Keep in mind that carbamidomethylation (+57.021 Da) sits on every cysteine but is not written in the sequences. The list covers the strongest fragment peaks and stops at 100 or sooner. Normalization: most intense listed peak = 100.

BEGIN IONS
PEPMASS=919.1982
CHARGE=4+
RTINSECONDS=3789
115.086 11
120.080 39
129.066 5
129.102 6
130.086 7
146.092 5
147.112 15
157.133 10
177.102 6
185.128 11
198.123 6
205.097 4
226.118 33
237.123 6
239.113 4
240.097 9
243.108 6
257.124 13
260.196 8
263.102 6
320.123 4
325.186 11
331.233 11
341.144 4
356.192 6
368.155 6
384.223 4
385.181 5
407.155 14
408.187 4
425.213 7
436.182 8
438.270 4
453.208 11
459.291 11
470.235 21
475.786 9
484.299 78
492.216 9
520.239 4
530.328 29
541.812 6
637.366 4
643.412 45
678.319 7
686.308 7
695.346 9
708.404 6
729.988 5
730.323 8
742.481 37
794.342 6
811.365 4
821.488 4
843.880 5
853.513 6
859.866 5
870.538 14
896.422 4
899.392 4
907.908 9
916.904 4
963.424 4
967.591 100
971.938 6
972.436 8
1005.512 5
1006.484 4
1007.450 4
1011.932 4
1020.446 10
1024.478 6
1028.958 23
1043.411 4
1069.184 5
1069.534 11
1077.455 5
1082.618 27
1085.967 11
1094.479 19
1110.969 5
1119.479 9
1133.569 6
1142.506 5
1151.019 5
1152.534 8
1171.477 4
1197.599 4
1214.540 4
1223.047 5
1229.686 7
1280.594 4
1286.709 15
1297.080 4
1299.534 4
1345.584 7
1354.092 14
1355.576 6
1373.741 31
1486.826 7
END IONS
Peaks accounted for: nothing assigned
Candidate peptides: not identified
Precursor neutral mass: 3672.764 Da

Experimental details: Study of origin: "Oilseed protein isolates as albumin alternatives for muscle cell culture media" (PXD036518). Experimental condition: organism: Brassica napus; material: rapeseed protein isolate; extract: alkaline extraction, acid precipitation, soluble at pH 7.2, ultrafiltration 3 kDa. enzyme=trypsin. Precursors were fragmented using HCD; instrument: Orbitrap Exploris 480.